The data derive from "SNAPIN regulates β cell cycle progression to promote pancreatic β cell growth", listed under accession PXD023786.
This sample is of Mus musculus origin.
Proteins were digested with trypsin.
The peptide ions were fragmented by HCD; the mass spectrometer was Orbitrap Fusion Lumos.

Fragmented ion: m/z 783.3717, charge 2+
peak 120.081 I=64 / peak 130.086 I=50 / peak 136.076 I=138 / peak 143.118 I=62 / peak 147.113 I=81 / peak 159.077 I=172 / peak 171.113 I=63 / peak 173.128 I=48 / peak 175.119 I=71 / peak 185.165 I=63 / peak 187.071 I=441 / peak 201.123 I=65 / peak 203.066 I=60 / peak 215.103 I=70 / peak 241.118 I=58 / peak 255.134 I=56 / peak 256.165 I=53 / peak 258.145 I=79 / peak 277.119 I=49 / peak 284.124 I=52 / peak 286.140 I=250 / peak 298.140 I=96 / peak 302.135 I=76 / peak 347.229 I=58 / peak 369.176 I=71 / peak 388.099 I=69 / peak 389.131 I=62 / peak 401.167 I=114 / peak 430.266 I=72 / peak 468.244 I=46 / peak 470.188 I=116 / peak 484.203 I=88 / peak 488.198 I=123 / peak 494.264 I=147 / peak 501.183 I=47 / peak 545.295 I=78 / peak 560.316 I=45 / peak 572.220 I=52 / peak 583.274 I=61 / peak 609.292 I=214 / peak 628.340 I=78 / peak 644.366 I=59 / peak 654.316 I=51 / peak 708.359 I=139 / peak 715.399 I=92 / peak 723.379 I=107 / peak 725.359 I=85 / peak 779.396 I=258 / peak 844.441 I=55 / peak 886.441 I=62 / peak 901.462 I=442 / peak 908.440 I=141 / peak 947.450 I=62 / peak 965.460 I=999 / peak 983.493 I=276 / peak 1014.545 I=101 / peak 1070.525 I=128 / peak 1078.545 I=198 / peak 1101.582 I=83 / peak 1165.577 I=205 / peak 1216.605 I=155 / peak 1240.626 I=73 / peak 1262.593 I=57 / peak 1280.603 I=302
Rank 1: DAVDSLGEAVDM[Oxidation]SIK
P(correct): 99%
Runners-up: none found
Formula: C64H108N16O27S | Monoisotopic mass: 1564.7291 Da | Error: -0.1 ppm | Matched intensity: 75% | Cleavages seen: 12 of 14 | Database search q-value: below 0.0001 | Order not fixed by the main ion series: D1-A2, S13-I14
Fragment matches: 130.086 [y1-17], 143.118 [int. AV-28], 147.113 [y1], 159.077 [a2], 171.113 [int. AV], 173.128 [int. SL-28], 187.071 [b2], 201.123 [int. SL], 203.066 [int. DS], 215.103 [int. VD], 258.145 [a3], 284.124 [int. VDS-18], 286.140 [b3], 302.135 [int. VDS], 347.229 [y3], 401.167 [b4], 430.266 [y4-64], 470.188 [b5-18], 488.198 [b5], 494.264 [y4], 545.295 [y5-64], 583.274 [b6-18], 609.292 [y5], 644.366 [y6-64], 708.359 [y6], 715.399 [y7-64], 779.396 [y7], 844.441 [y8-64], 901.462 [y9-64], 908.440 [y8], 947.450 [y9-18], 965.460 [y9], 1014.545 [y10-64], 1078.545 [y10], 1101.582 [y11-64], 1165.577 [y11], 1216.605 [y12-64], 1262.593 [y12-18], 1280.603 [y12]